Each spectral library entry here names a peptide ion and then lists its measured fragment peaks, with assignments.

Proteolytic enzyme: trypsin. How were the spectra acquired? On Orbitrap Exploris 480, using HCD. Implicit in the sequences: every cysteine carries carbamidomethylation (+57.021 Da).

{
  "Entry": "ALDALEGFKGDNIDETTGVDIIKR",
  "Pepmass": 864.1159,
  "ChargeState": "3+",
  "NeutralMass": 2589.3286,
  "msms": [[157.133, 49, "a2"], [175.119, 30, "y1"], [185.128, 32, "b2"], [300.155, 61, "b3"], [345.213, 21], [371.192, 51, "b4"], [458.187, 21, "int(DNID)"], [470.261, 48], [484.276, 18, "b5"], [501.801, 16, "y9^2"], [529.381, 17, "y4"], [571.270, 19], [583.344, 35], [644.409, 25, "y5"], [753.333, 25], [800.503, 61, "y7"], [802.743, 16, "y22^3"], [858.117, 16, "prec-H2O^3"], [882.376, 30], [887.457, 22], [901.545, 56, "y8"], [916.510, 28], [981.444, 49], [989.514, 52, "y18^2"], [1002.592, 36, "y9"], [1031.535, 71], [1045.040, 16, "y19-H2O^2"], [1045.527, 20, "y19-NH3^2"], [1054.039, 59, "y19^2"], [1110.585, 29, "y20^2"], [1131.633, 23, "y10"], [1137.535, 100], [1144.620, 69], [1146.602, 22], [1203.614, 42, "y22^2"], [1231.590, 21, "b12"], [1246.665, 35, "y11"], [1250.618, 29], [1251.618, 34], [1257.702, 19]]
}
Confidence: 99%